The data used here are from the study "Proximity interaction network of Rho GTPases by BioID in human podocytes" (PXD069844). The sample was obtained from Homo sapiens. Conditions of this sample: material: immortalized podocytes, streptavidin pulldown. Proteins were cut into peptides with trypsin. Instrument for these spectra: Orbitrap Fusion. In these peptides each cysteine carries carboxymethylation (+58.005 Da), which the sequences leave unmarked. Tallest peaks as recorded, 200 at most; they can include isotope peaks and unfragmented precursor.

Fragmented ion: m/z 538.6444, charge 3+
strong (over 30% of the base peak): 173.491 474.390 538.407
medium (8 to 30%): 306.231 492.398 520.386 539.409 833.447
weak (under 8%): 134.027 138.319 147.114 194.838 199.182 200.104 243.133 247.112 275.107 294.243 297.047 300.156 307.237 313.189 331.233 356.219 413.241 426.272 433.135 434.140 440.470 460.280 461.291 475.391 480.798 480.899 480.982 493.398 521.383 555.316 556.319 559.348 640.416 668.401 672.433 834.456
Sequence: AQIIELLCIVEALK
Match confidence: 99%
Elemental formula: C73H128N16O22S | Mass error: +0.2 ppm | Share of listed intensity explained: 16% | Bond coverage: 11 of 13 | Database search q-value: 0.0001 | Source protein: CD2-associated protein (CD2AP, Q9Y5K6) | Position in protein: 588-601 | Taxon: Homo sapiens | Residues the ladder does not order: A1-Q2, A12-L13
Peak labels:
- y1+, 147.114
- b2+, 200.104
- VEA internal, 300.156
- b3+, 313.189
- y3+, 331.233
- IIE internal, 356.219
- IVEA internal, 413.241
- b4+, 426.272
- y4+, 460.280
- b5+, 555.316
- y5+, 559.348
- b6+, 668.401
- y6+, 672.433
- y7+, 833.447
- y7+ isotope, 834.456